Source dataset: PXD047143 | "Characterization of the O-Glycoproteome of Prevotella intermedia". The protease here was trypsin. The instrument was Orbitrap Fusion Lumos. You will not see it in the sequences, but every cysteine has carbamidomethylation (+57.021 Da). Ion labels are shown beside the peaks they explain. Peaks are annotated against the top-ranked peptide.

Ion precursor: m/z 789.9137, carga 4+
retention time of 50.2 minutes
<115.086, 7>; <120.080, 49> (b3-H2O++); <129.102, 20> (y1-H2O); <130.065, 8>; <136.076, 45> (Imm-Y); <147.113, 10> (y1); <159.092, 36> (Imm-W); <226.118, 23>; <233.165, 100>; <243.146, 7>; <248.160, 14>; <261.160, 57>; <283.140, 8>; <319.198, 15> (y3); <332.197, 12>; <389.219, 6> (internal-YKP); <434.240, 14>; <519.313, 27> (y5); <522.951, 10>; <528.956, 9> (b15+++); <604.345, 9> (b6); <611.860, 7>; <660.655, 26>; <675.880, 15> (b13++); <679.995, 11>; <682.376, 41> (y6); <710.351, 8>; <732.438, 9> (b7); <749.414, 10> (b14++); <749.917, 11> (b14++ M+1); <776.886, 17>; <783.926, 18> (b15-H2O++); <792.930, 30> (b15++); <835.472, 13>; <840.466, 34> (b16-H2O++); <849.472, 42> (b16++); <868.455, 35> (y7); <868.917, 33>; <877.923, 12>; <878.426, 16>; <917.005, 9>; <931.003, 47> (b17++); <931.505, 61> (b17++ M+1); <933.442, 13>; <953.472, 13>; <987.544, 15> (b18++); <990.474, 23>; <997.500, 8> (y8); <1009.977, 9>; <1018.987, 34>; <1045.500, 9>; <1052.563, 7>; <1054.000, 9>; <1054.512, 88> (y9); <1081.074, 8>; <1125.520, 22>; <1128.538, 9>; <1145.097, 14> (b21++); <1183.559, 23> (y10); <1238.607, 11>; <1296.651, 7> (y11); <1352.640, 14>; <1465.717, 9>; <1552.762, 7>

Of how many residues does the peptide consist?
A total of 28 residues.

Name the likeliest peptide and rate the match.
KGAAIYKPAALHEFSLYLEGEWYSLTAK - 98%

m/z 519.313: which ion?
The identity of the m/z 519.313 peak is y5: the last 5 residues (SLTAK), charge 1+.

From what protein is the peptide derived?
DUF1015 domain-containing protein (CTM62_02790, A0A2D3L5B7), residues 284 to 311 (not unique: other genes encoding it, 7).

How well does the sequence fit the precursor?
Theory gives m/z 789.9156; the error is then -2.4 ppm.